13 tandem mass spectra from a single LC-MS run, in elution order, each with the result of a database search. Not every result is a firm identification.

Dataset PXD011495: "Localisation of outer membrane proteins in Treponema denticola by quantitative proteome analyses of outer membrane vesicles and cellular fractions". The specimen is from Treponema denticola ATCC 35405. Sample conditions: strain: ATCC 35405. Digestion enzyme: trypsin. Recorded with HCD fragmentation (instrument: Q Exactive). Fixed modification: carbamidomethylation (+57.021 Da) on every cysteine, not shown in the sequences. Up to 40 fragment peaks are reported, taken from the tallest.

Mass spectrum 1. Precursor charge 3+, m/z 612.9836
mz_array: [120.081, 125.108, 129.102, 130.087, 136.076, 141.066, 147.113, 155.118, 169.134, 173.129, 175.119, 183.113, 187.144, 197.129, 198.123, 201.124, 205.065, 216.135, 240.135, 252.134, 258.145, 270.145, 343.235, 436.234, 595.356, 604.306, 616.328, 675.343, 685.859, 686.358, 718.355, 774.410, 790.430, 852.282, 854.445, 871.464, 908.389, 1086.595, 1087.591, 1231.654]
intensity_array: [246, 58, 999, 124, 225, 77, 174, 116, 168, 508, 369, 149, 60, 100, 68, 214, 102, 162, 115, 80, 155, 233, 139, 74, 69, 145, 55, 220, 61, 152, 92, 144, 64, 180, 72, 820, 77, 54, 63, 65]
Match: LSSIGM[Oxidation]GSSKPVASLNDR at M+2 (prob. 90%)
Theoretical neutral mass: 1833.9255 Da | Intensity explained: 57% | Bond coverage: 7 of 17 | Protein match: OmpA family protein (TDE_2028, Q73L37)
Peak identities: 175.12 is y1, 604.31 is y5, 675.34 is y6, 774.41 is y7, 871.46 is y8, 436.23 is y8^2, 1086.60 is y10, 201.12 is b2, 616.33 is b13^2, 854.45 is y8-17, 183.11 is b2-18, 270.15 is b3-18, 173.13 is a2, 169.13 is int. PV-28, 197.13 is int. PV, 198.12 is int. SK-18, 205.07 is int. GM[Oxidation], 216.14 is int. SK, 240.14 is int. SIG-18, 258.15 is int. SIG, 1087.59 is y10 isotope

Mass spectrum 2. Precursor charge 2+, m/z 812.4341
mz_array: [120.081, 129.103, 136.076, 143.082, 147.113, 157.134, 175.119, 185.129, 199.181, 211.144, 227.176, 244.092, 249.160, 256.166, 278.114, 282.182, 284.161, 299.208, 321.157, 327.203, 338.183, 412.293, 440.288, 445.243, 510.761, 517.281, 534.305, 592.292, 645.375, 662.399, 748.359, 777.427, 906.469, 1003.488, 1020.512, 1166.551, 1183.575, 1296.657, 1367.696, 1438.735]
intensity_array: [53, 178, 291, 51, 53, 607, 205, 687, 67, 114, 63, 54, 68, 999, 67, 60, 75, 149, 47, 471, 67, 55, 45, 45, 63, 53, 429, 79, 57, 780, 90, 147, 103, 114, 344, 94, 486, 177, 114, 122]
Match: AIAALYNEDKPVYR at M+1 (prob. 99%)
Theoretical neutral mass: 1621.8464 Da | Intensity explained: 89% | Bond coverage: 11 of 13 | Protein match: Alcohol dehydrogenase, iron-containing (TDE_0051, Q73RN4)
Peak identities: 175.12 is y1, 338.18 is y2, 534.31 is y4, 662.40 is y5, 777.43 is y6, 906.47 is y7, 1020.51 is y8, 510.76 is y8^2, 1183.58 is y9, 592.29 is y9^2, 1296.66 is y10, 1367.70 is y11, 1438.74 is y12, 185.13 is b2, 256.17 is b3, 327.20 is b4, 440.29 is b5, 321.16 is y2-17, 517.28 is y4-17, 645.38 is y5-17, 1003.49 is y8-17, 1166.55 is y9-17, 157.13 is a2, 299.21 is a4, 412.29 is a5, 143.08 is int. AA, 244.09 is int. NE, 278.11 is int. YN, 136.08 is imm. Y

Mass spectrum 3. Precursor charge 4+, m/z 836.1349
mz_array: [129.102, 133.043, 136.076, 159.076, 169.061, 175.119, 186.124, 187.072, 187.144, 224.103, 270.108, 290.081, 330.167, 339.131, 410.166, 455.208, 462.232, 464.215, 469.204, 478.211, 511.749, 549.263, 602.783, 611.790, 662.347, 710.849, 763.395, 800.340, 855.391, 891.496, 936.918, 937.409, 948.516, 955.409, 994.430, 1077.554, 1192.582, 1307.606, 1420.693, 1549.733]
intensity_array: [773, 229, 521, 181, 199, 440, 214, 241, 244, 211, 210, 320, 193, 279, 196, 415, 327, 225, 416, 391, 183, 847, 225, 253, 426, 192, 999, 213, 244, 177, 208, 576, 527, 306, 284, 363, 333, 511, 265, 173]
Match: EGTSAEKDHIATIDYCELDDEGKTISGTER at M+1 (prob. 99%)
Theoretical neutral mass: 3339.5049 Da | Intensity explained: 80% | Bond coverage: 17 of 29 | Protein match: Trigger factor (tig, Q73M39)
Peak identities: 175.12 is y1, 462.23 is y4, 549.26 is y5, 662.35 is y6, 763.40 is y7, 891.50 is y8, 948.52 is y9, 1077.55 is y10, 1192.58 is y11, 1307.61 is y12, 1420.69 is y13, 710.85 is y13^2, 1549.73 is y14, 855.39 is y15^2, 936.92 is y16^2, 994.43 is y17^2, 187.07 is b2, 955.41 is b9, 478.21 is b9^2, 169.06 is b2-18, 270.11 is b3-18, 800.34 is b8-18, 937.41 is b9-18, 469.20 is b9-18^2, 611.79 is b12-18^2, 159.08 is a2, 186.12 is int. GK, 290.08 is int. CE, 330.17 is int. TID, 133.04 is imm. C(cam), 136.08 is imm. Y

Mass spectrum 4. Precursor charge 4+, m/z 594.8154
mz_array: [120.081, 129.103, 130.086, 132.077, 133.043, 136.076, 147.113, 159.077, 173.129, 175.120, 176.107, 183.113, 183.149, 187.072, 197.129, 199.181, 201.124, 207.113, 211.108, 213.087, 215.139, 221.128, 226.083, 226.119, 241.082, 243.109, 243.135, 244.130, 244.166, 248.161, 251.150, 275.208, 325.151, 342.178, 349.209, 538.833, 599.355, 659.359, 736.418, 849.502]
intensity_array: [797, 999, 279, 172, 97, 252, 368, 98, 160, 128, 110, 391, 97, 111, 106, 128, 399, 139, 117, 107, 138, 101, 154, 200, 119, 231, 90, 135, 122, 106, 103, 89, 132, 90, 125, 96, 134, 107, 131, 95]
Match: EVNQLIEEETN[Deamidated]KVLHHLTTK (prob. 60%); alternatively EVNQ[Deamidated]LIEEETNKVLHHLTTK (prob. 10%); alternatively EVN[Deamidated]QLIEEETNKVLHHLTTK (prob. 10%)
Peak identities, taking the likeliest candidate: 147.11 is y1, 248.16 is y2, 349.21 is y3, 599.36 is y5, 736.42 is y6, 849.50 is y7, 538.83 is y9^2, 129.10 is y1-18, 130.09 is y1-17, 211.11 is b2-18, 325.15 is b3-18, 201.12 is a2, 342.18 is int. VNQ

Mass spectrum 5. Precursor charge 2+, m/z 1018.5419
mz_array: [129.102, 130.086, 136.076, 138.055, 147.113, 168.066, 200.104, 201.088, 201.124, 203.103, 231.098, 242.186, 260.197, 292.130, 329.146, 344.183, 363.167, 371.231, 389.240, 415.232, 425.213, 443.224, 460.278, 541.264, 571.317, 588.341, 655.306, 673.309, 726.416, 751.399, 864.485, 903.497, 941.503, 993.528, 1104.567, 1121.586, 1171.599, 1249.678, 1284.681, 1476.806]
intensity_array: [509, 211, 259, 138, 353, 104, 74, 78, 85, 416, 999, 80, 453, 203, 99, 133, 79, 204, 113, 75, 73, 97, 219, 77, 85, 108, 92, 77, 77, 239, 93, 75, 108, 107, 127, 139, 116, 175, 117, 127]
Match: TELSGAGGIKQEIYQAELK at M+1 (prob. 99%)
Theoretical neutral mass: 2034.0633 Da | Intensity explained: 87% | Bond coverage: 13 of 18
Peak identities: 147.11 is y1, 260.20 is y2, 389.24 is y3, 460.28 is y4, 588.34 is y5, 751.40 is y6, 864.49 is y7, 993.53 is y8, 1121.59 is y9, 1249.68 is y10, 1476.81 is y13, 231.10 is b2, 344.18 is b3, 1171.60 is b12, 1284.68 is b13, 129.10 is y1-18, 130.09 is y1-17, 242.19 is y2-18, 371.23 is y3-18, 1104.57 is y9-17, 541.26 is b6-18, 655.31 is b8-18, 203.10 is a2, 200.10 is int. QA, 201.09 is int. AE, 201.12 is int. LS, 292.13 is int. YQ, 329.15 is int. QAE, 363.17 is int. YQA, 136.08 is imm. Y

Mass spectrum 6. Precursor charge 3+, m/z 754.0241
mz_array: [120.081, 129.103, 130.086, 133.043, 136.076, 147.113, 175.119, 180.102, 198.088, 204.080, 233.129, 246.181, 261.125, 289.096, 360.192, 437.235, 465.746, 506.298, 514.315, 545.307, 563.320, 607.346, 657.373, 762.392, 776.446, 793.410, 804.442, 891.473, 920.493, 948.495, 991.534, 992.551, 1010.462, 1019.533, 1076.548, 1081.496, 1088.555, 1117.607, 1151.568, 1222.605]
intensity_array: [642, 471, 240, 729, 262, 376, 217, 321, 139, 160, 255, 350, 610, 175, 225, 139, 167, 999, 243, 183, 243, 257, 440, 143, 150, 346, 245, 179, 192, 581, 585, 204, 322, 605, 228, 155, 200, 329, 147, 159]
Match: RPLFE[Methyl]FSGACAGCGETPYVK (prob. 90%)
Theoretical neutral mass: 2259.0453 Da | Intensity explained: 79% | Bond coverage: 13 of 19 | Protein match: Pyruvate ferredoxin/flavodoxin oxidoreductase family protein (TDE_0665, Q73PY0)
Peak identities: 147.11 is y1, 246.18 is y2, 506.30 is y4, 607.35 is y5, 793.41 is y7, 1010.46 is y9, 1081.50 is y10, 514.32 is b4, 657.37 is b5, 804.44 is b6, 891.47 is b7, 948.50 is b8, 1019.53 is b9, 129.10 is y1-18, 130.09 is y1-17, 175.12 is b3-18^2, 437.24 is b7-18^2, 465.75 is b8-18^2, 776.45 is a6, 991.53 is a9, 233.13 is int. PY-28, 261.13 is int. PY, 289.10 is int. GAC, 360.19 is int. PYV, 120.08 is imm. F, 133.04 is imm. C(cam), 136.08 is imm. Y

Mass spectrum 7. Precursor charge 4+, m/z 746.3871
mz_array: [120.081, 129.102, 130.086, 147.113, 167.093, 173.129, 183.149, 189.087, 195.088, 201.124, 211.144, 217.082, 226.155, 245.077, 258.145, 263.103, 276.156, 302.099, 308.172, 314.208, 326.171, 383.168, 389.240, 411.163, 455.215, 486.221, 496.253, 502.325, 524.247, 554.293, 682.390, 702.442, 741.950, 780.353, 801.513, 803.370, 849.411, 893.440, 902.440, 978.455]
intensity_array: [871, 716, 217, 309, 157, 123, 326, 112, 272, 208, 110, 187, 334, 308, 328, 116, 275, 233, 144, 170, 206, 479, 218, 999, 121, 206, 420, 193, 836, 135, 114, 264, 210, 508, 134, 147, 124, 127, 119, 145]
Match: SEGHIPLDEFDEEPKVNDKVTVLIEK at M+2 (prob. 90%)
Theoretical neutral mass: 2979.5077 Da | Intensity explained: 88% | Bond coverage: 12 of 25 | Protein match: Cytidylate kinase (cmk, Q73KY7)
Peak identities: 147.11 is y1, 276.16 is y2, 389.24 is y3, 502.33 is y4, 702.44 is y6, 801.51 is y7, 741.95 is y13^2, 217.08 is b2, 411.16 is b4, 524.25 is b5, 849.41 is b8, 978.46 is b9, 129.10 is y1-18, 130.09 is y1-17, 258.15 is y2-18, 189.09 is a2, 383.17 is a4, 496.25 is a5, 167.09 is int. GH-28, 173.13 is int. VT-28, 183.15 is int. IP-28, 195.09 is int. GH, 201.12 is int. VT, 211.14 is int. IP, 226.16 is int. PK, 245.08 is int. DE, 263.10 is int. FD, 308.17 is int. GHI, 314.21 is int. TVL, 326.17 is int. PLD, 455.22 is int. PLDE, 554.29 is int. PKVND, 682.39 is int. PKVNDK, 120.08 is imm. F

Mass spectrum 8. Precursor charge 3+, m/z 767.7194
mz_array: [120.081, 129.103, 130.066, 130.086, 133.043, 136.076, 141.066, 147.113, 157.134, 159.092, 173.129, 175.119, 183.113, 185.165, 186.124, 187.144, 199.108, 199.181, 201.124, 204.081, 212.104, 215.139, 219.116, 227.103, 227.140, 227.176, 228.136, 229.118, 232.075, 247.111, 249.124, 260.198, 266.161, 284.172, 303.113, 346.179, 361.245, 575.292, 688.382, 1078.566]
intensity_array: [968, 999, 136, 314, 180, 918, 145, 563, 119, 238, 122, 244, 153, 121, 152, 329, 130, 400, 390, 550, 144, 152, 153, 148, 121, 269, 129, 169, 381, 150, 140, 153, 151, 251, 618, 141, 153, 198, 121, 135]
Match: CAALDETGKYLGSFVIYQHK at M+1 (prob. 90%)
Theoretical neutral mass: 2299.1307 Da | Intensity explained: 64% | Bond coverage: 7 of 19
Peak identities: 147.11 is y1, 284.17 is y2, 575.29 is y4, 688.38 is y5, 1078.57 is y9, 232.08 is b2, 303.11 is b3, 129.10 is y1-18, 130.09 is y1-17, 266.16 is y2-18, 133.04 is a1, 204.08 is a2, 186.12 is int. GK, 201.12 is int. LD-28, 229.12 is int. LD, 120.08 is imm. F, 136.08 is imm. Y

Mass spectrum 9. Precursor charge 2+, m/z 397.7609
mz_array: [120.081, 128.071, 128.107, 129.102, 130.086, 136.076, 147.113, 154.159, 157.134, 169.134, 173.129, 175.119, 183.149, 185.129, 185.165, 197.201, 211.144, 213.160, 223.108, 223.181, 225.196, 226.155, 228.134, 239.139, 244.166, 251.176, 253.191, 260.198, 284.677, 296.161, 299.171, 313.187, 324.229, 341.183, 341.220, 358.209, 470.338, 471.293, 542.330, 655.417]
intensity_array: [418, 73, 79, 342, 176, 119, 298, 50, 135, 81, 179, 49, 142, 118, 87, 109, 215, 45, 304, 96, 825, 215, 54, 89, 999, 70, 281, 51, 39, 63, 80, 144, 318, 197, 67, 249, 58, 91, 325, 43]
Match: [Delta:H(2)C(2)]-IIALNPK (prob. 60%); alternatively [Delta:H(2)C(2)]-ILAINPK (prob. 30%)
Peak identities, taking the likeliest candidate: 147.11 is y1, 244.17 is y2, 358.21 is y3, 471.29 is y4, 542.33 is y5, 655.42 is y6, 253.19 is b2, 324.23 is b3, 129.10 is y1-18, 130.09 is y1-17, 226.16 is y2-18, 341.18 is y3-17, 225.20 is a2, 157.13 is int. IA-28, 185.13 is int. IA, 228.13 is int. LN, 299.17 is int. ALN

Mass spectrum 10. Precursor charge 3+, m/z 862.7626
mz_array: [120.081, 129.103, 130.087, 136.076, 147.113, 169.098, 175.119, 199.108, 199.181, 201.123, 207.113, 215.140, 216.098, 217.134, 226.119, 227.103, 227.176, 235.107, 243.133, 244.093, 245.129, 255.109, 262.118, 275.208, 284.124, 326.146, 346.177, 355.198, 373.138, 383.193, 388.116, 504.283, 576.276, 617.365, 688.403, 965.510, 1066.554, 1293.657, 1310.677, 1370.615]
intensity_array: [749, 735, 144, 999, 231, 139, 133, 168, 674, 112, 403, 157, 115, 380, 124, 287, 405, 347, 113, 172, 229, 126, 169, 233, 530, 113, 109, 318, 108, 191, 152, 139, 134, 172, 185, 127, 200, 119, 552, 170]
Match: ILFNEEM[Oxidation]PEGVPFTNYALNDKK at M+1 (prob. 90%)
Theoretical neutral mass: 2584.2519 Da | Intensity explained: 83% | Bond coverage: 9 of 21 | Protein match: DNA-directed RNA polymerase subunit beta' (rpoC, Q73JJ8)
Peak identities: 147.11 is y1, 275.21 is y2, 504.28 is y4, 617.37 is y5, 688.40 is y6, 965.51 is y8, 1066.55 is y9, 1310.68 is y11, 227.18 is b2, 129.10 is y1-18, 130.09 is y1-17, 1293.66 is y11-17, 199.18 is a2, 199.11 is int. PE-28, 207.11 is int. YA-28, 216.10 is int. TN, 217.13 is int. PF-28, 227.10 is int. PE, 235.11 is int. YA, 244.09 is int. NE, 245.13 is int. PF, 262.12 is int. FN, 284.12 is int. PEG, 346.18 is int. PFT, 373.14 is int. NEE, 383.19 is int. PEGV, 120.08 is imm. F, 136.08 is imm. Y

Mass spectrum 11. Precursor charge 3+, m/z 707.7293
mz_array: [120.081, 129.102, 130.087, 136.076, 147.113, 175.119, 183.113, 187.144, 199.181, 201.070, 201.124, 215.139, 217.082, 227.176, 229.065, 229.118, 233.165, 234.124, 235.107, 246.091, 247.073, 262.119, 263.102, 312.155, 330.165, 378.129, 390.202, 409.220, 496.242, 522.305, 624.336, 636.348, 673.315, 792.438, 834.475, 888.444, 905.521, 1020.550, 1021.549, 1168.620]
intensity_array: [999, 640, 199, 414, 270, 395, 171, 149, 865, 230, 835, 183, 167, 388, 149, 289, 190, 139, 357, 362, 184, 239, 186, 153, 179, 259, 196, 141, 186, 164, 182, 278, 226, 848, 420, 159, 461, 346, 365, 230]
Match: LIITDIENFNIPIKGEYK at M+1 (prob. 90%)
Theoretical neutral mass: 2119.1565 Da | Intensity explained: 38% | Bond coverage: 5 of 17 | Protein match: NADPH-dependent FMN reductase-like domain-containing protein (TDE_1065, Q73NT7)
Peak identities: 147.11 is y1, 496.24 is y4, 624.34 is y5, 834.48 is y7, 227.18 is b2, 129.10 is y1-18, 130.09 is y1-17, 199.18 is a2, 312.16 is int. ITD-18, 330.17 is int. ITD, 120.08 is imm. F, 136.08 is imm. Y

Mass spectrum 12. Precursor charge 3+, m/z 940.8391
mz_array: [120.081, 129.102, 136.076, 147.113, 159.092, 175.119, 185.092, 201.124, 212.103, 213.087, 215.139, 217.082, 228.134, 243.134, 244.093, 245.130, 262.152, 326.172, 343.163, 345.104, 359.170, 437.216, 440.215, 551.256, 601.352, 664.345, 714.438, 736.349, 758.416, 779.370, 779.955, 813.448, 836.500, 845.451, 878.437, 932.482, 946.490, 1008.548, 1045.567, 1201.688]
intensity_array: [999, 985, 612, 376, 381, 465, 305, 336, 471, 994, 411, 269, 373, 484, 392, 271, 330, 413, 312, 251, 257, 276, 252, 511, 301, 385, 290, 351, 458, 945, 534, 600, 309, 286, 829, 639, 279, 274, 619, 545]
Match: KLYDESPLTDQLPDINASLAFVQLK at M+2 (prob. 45%); alternatively NPDLYNIERIGSDIALFIQEKVGSK at M+1 (prob. 15%)
Peak identities, taking the likeliest candidate: 147.11 is y1, 736.35 is b6, 946.49 is b8, 129.10 is y1-18, 120.08 is imm. F, 136.08 is imm. Y

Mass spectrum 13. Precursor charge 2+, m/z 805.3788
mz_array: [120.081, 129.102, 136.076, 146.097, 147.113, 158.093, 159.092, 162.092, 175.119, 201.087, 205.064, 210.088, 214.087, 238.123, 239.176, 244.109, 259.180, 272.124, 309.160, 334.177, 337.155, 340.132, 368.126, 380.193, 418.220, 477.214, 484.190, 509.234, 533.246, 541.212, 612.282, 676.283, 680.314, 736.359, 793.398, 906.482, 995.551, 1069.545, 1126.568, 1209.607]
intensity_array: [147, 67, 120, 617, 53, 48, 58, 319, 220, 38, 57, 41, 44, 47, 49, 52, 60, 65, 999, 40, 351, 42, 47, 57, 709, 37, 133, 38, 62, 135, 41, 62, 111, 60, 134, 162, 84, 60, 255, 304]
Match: [Delta:H(2)C(2)]-YFM[Oxidation]GYLLFDGWR (prob. 90%)
Theoretical neutral mass: 1608.7435 Da | Intensity explained: 76% | Bond coverage: 9 of 11 | Protein match: Flagellar filament outer layer protein (flaA, Q73M00)
Peak identities: 175.12 is y1, 418.22 is y3, 533.25 is y4, 680.31 is y5, 793.40 is y6, 906.48 is y7, 1069.55 is y8, 1126.57 is y9, 337.16 is b2, 484.19 is b3, 541.21 is b4, 158.09 is y1-17, 1209.61 is y10-64, 477.21 is b4-64, 162.09 is a1, 309.16 is a2, 205.06 is int. M[Oxidation]G, 244.11 is int. GW, 334.18 is int. GYL, 368.13 is int. M[Oxidation]GY, 120.08 is imm. F, 136.08 is imm. Y, 159.09 is imm. W